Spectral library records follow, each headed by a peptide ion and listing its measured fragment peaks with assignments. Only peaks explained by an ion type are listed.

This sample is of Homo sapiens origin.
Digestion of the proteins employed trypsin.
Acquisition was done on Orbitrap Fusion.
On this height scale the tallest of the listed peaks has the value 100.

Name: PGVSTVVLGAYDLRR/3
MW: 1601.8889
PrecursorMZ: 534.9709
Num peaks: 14
136.07 3 imm Y
155.08 10 b2
175.12 4 y1
254.15 3 b3
341.18 2 b4
444.30 3 y3
531.80 4 y9^2
622.35 3 b7-18
833.42 4 y7-17
1262.72 21 y11
1349.75 62 y12
1448.81 24 y13
1505.84 100 y14
1602.89 21 precursor
P(correct): 0.99

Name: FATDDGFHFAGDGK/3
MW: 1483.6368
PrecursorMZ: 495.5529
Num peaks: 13
129.10 30 y1-18
147.11 13 y1
191.12 50 a2
204.13 38 y2
219.11 24 b2
376.18 12 y4
447.22 15 y5
583.24 13 y11^2
594.29 27 y6
669.29 16 y13^2
731.35 42 y7
935.45 11 y9
1266.53 100 y12
P(correct): 0.99

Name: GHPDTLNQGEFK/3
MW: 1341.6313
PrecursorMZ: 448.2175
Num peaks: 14
129.10 72 y1-18
130.09 44 y1-17
147.11 69 y1
195.09 100 b2
294.18 78 y2
314.14 45 internal PDT
407.17 30 b4
480.24 95 y4
490.20 79 b5-18
508.22 78 b5
591.28 50 y5-17
608.31 33 y5
705.32 46 y6-17
722.35 75 y6
P(correct): 0.99